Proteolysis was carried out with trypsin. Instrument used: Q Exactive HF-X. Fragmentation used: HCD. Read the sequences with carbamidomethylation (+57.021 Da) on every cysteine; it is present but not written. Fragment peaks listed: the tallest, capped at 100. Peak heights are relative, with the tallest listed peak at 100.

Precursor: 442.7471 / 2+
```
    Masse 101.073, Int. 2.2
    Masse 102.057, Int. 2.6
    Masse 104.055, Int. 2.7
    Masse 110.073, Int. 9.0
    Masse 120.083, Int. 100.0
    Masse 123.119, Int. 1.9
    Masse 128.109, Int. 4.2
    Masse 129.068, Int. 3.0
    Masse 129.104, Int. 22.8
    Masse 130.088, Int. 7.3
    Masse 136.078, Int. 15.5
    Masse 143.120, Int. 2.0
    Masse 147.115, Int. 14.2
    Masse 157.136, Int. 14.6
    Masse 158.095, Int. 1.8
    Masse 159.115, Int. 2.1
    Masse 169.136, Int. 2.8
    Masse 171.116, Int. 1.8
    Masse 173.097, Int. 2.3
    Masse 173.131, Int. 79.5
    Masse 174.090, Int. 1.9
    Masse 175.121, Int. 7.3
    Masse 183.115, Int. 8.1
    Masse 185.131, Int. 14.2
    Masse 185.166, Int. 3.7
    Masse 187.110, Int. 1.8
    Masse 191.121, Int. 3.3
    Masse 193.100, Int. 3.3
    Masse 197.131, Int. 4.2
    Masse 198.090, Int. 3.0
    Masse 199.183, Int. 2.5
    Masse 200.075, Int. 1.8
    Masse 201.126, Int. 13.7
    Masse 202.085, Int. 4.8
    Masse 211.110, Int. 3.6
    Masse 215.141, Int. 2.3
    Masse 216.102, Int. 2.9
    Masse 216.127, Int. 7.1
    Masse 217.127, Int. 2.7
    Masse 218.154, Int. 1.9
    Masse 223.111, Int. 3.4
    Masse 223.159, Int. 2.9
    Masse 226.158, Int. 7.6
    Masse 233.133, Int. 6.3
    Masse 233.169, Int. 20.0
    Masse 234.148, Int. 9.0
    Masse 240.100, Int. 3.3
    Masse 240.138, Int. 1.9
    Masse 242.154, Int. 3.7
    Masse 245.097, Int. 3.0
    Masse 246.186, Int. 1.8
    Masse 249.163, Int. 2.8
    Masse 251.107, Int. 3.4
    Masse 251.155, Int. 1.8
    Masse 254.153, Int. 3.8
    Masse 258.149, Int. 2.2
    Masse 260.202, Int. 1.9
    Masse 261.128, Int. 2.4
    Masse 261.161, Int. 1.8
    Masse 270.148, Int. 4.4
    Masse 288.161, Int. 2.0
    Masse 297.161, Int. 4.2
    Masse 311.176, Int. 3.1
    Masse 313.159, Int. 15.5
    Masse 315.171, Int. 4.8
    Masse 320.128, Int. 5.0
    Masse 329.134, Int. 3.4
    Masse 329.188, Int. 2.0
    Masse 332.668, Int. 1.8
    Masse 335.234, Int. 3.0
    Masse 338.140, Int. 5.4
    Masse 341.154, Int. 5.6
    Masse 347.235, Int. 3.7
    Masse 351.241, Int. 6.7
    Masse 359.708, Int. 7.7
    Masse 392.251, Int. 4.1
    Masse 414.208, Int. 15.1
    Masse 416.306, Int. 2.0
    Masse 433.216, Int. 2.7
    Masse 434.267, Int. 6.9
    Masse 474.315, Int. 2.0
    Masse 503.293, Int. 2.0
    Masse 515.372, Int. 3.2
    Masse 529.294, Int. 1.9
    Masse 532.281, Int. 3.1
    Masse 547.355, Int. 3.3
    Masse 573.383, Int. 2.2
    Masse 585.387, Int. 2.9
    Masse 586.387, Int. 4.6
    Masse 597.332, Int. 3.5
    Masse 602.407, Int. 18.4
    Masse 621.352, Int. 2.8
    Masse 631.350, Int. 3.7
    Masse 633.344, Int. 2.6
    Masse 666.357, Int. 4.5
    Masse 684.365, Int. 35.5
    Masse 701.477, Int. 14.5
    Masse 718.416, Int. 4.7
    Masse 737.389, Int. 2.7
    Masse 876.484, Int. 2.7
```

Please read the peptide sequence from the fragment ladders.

The precursor at m/z 442.7471 with charge 2+ has a neutral mass of 883.480 Da.

y series, reading in from the C-terminus, initial value water plus a proton (19.018):
y1 147.115: +128.097 = K
y2 234.148: +87.033 = S
y3 347.235: +113.087 = L/I
y4 434.267: +87.032 = S
y5 597.332: +163.065 = Y
y6 684.365: +87.033 = S
Mass difference, last y ion to MH+: 200.12 = a gap that may be L/I + S, or T + V (this step gives no order)

b series | from N-terminus | start H+ (1.007):
b2 201.126: +200.119 = a gap that may be L/I + S, or T + V (this step gives no order)
b3 288.161: +87.035 = S

Together the steps give [gap 200.119]SYSLSK, with each open stretch written as its mass. Leu and Ile weigh the same, so both are written L.

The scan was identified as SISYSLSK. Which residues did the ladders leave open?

The gap of 200.119 is SI, calculated 200.116.
Total: 883.465 Da calculated, 883.480 Da from the precursor.

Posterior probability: 99%
Peaks accounted for: 129.104 -> y1-H2O; 130.088 -> y1-NH3; 136.078 -> immonium Y; 147.115 -> y1; 173.131 -> a2; 183.115 -> b2-H2O; 201.126 -> b2; 234.148 -> y2; 270.148 -> b3-H2O; 288.161 -> b3; 320.128 -> int. SYS-H2O; 338.140 -> int. SYS; 347.235 -> y3; 433.216 -> b4-H2O; 434.267 -> y4; 597.332 -> y5; 666.357 -> y6-H2O; 684.365 -> y6